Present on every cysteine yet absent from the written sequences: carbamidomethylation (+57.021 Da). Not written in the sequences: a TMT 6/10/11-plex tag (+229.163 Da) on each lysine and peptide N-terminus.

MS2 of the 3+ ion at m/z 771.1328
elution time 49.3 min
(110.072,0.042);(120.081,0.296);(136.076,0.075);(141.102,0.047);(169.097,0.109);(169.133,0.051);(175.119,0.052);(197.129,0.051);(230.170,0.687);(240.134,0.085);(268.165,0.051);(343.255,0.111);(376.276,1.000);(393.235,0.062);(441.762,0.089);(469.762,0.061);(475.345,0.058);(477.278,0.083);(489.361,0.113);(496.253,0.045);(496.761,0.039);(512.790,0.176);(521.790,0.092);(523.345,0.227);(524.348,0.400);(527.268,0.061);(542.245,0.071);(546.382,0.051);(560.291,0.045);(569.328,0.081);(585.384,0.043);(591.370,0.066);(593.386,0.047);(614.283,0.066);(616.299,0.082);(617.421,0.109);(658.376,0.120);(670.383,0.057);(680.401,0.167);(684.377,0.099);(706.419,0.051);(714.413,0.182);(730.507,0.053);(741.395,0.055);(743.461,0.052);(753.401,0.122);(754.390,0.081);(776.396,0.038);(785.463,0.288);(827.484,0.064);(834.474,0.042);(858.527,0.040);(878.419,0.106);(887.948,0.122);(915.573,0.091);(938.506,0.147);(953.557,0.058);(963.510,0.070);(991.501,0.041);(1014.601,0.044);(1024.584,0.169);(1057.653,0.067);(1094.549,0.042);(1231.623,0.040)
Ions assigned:
y1 +K	376.276
y2 +L	489.361
y3 +Q	617.421
y4 +L	730.507
y6 +GQ	915.573
y8 +AA	1057.653
b5	827.484
b6-17	938.506
tag ion	230.170
Shortlist:
#1 QVQELQSLVAAGQLQLK: 0.90
Monoisotopic mass: 2310.3677 Da
Explained intensity: 32%
Bonds covered: 7 of 16
Apparently also in the isolation window: IIEEAPAAIATPAVFEHMEQCAVK, charge 4, m/z 771.67; its peaks: y2 475.345, y3 546.382, b3 585.384, b5 785.463, y5 834.474, b7 953.557, y6 963.510, b8 1024.584, y7 1094.549, y8 1231.623

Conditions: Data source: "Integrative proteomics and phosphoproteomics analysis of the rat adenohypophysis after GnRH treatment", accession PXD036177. This sample is of Rattus norvegicus origin. Sample conditions: material: adenohypophysis; multiplexed conditions: negative control and GnRH (gonadorelin) treated. The digest was prepared with trypsin. Setup: Q Exactive HF, HCD.